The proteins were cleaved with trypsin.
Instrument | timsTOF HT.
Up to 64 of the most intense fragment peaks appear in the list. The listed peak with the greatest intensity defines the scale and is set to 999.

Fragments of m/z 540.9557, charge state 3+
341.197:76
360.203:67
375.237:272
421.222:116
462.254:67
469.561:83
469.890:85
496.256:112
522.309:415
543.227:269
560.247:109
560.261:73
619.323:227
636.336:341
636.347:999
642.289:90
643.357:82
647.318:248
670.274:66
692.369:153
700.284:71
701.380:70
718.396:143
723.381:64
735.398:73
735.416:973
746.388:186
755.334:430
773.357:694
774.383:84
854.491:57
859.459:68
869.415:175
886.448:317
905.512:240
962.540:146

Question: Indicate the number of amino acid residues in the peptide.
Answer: A total of 15 residues.

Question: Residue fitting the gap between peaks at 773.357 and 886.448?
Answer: Observed 113.091, residue mass 113.084, matched to leucine or isoleucine (L/I).

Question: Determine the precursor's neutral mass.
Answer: By the relation M = (m/z − 1.00728) × 3, M is 1619.845 Da.

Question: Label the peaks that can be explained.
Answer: [(375.237, "y3+ +VTR"), (522.309, "y4+ +F"), (636.347, "y5+ +N"), (735.416, "y6+ +V"), (905.512, "y8+ +GI"), (962.540, "y9+ +G"), (560.247, "b5+"), (773.357, "b8+ +VGG"), (886.448, "b9+ +I"), (619.323, "y5-NH3+"), (718.396, "y6-NH3+"), (643.357, "y12-H2O++"), (692.369, "y13-NH3++"), (543.227, "b5-NH3+"), (642.289, "b6-NH3+"), (755.334, "b8-H2O+"), (869.415, "b9-NH3+"), (496.256, "int(PQNVG)")]

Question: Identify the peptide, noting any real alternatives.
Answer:
1. YGPQNVGGIVNFVTR 99%

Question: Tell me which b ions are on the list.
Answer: b5, b8 and b9.

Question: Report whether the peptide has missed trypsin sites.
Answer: It has none.

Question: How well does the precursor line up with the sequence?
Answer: Referenced to the computed m/z of 540.9546, the error is +2.0 ppm.